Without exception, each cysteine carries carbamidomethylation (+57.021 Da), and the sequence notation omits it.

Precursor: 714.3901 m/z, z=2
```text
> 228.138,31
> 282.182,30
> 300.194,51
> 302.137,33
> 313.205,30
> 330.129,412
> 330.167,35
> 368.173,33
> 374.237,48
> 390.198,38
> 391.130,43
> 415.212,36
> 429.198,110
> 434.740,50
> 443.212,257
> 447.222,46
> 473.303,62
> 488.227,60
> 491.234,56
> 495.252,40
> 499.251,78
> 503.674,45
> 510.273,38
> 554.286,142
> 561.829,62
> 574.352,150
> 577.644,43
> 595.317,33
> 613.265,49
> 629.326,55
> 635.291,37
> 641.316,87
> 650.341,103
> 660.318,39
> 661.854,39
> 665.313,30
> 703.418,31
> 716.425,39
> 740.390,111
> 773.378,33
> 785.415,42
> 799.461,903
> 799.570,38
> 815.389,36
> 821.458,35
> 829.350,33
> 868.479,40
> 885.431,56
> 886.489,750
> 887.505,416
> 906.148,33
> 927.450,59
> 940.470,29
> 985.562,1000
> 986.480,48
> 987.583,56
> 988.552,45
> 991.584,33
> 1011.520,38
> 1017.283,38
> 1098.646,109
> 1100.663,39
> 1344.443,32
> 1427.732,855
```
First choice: DDVIVSPQTVQVK, high, 99%
Modified residues: none
Cleavages seen: 7 of 12
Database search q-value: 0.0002
Source protein: Uncharacterized protein YggN (yggN, P0ADT1)
Position in protein: 30-42
Species: Escherichia coli
Neutral mass: 1426.766 Da
Order not fixed by the main ion series: D1-V3, P7-Q8, Q11-K13
Fragment annotation: 302.137: a3; 330.129: b3; 374.237: y3; 434.740: y8-H2O^2; 443.212: b4; 473.303: y4; 554.286: internal PQTVQ; 574.352: y5; 799.461: y7; 868.479: y8-H2O; 886.489: y8; 985.562: y9; 1098.646: y10

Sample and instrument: The specimen is from Escherichia coli. The sample: run type: fraction series; extract: tryptic digest, SCX StageTip fractionation; fraction: SCX fraction 2. The protease used was trypsin. The instrument was timsTOF Pro.